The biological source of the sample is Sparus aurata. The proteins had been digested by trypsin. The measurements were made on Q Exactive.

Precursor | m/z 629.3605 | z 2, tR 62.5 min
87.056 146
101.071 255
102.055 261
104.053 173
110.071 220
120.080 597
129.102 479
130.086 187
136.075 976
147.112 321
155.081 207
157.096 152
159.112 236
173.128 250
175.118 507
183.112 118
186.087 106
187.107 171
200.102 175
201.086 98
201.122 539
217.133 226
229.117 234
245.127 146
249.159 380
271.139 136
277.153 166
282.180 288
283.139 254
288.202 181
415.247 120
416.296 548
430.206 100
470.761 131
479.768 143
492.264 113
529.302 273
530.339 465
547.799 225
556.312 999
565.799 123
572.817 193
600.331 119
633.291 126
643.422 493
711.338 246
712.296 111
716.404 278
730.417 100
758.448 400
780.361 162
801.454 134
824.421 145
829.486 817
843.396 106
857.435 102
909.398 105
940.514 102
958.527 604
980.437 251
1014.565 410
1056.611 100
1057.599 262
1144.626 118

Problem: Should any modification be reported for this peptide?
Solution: None to report.

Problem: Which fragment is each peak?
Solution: 102.055 is Imm-E; 173.128 is a2; 175.118 is y1; 183.112 is b2-H2O; 201.122 is b2; 282.180 is b3-H2O; 415.247 is y8(2+); 416.296 is y3; 470.761 is y9-H2O(2+); 479.768 is y9(2+); 529.302 is y10(2+); 530.339 is y5; 572.817 is y11(2+); 643.422 is y6; 758.448 is y7; 829.486 is y8; 940.514 is y9-H2O; 958.527 is y9; 1057.599 is y10; 1144.626 is y11

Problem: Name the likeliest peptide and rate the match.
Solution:
1. LSVEADIGGLKR [99%]
Probable second peptide in the scan: FPGQLNADLRK (2+), giving 147.112 is y1; 245.127 is b2; 430.206 is b4; 716.404 is y6; 843.396 is b8; 1014.565 is y9